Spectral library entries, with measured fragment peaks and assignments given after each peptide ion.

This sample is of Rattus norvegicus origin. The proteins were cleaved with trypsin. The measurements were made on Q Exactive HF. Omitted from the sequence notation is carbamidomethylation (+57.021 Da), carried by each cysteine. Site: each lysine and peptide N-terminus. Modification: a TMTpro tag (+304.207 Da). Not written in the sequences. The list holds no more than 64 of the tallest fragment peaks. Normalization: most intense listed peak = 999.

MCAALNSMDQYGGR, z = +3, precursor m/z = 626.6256
```text
738.360/999 b_4
667.323/775 b_3
1251.711/736
1027.427/445 y_9
695.311/372 y_6
596.286/367 b_2
913.384/343 y_8
580.284/294 y_5
826.351/243 y_7
1010.401/190 y_9-NH3
436.255/184 b_1
505.277/184
851.442/178 b_5
452.225/143 y_4
175.119/132 y_1
289.162/130 y_3
710.365/120 a_4
639.328/112 a_3
563.257/111 y_5-NH3
861.509/106
783.421/102
1140.510/100 y_10
579.379/93
288.661/91
912.463/80
440.283/77
451.320/70
860.506/68
1123.485/65 y_10-NH3
1041.506/62
737.358/62
648.427/61
1000.586/60
964.516/56
202.082/55 internal-NS
305.215/54 cleaved tag
762.378/52
207.113/51
228.134/51 internal-LN
1009.416/49 y_9-H2O
965.485/49 b_6
453.282/48
158.092/48 y_1-NH3
323.225/48
562.351/46
230.170/45
548.372/44
404.283/44
654.379/44
110.071/44
452.283/43
604.293/42
244.093/39 internal-DQ
120.081/39
666.323/38
765.411/37
391.209/37
116.016/36
562.273/36
895.369/35 y_8-H2O
823.446/34 a_5
923.368/34
850.432/34
751.360/33
```
Est. probability: 99%

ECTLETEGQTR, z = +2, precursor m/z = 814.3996
```text
1627.792/999 p
1466.655/633
1471.671/583
1470.668/174
1454.648/145
461.247/102 y_4
1194.543/94 y_10
1449.632/79
691.337/78 y_6
1495.653/75
937.462/64 b_5
611.351/57
175.119/45 y_1
434.257/44 b_1
1583.765/39
808.419/38 b_4
230.170/36
695.336/36 b_3
1398.630/34
1395.618/31
1425.640/31
1167.553/30 b_7
933.465/29 y_8
805.395/29 p-H2O^2
1500.668/28
1034.512/28 y_9
451.320/27
820.381/25 y_7
1422.630/25
819.489/23
305.215/23 cleaved tag
1428.649/23
1323.585/21
259.140/19 y_2-NH3
1038.510/19 b_6
233.180/19
868.487/17
1410.632/16
724.436/16
1224.573/16 b_8
594.289/15 b_2
406.263/13 a_1
590.290/13 y_5
119.082/12
158.092/11 y_1-NH3
388.289/11
242.114/11
323.225/10
```
Est. probability: 99%

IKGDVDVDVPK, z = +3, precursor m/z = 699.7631
```text
1450.841/999 b_8
548.373/792 y_2
1941.153/695
2097.276/587 p
1236.745/425 b_6
1022.650/288 b_4
1549.910/284 b_9
1936.137/284
1295.722/269
451.320/190 y_1
647.442/180 y_3
230.170/130
1080.624/130
1290.706/129
1776.004/123
1787.036/119
305.215/117 cleaved tag
1393.787/105
418.299/91 b_1
861.534/87 y_5
762.470/87 y_4
1335.815/86 b_7
1389.776/83
110.071/82
323.225/76
388.288/73
1121.719/63 b_5
1783.027/63
388.238/61
1521.919/58 a_9
1679.984/54 y_10
1399.731/52
850.601/50 b_2
233.180/50
867.530/48
623.368/45
962.583/45
976.566/45 y_6
1033.549/44
394.254/43
136.076/41
1076.619/40
1075.631/39 y_7
865.524/38
393.256/37
1180.697/37
1868.114/36
1243.607/36
390.304/35 a_1
1793.071/33
1865.101/32
604.361/30
1247.683/30 y_9
120.081/28
2079.266/26
391.248/26
232.177/26
387.237/26
1093.731/24
1392.784/24
1365.795/24
1711.987/23
319.210/23
863.513/22
```
Est. probability: 99%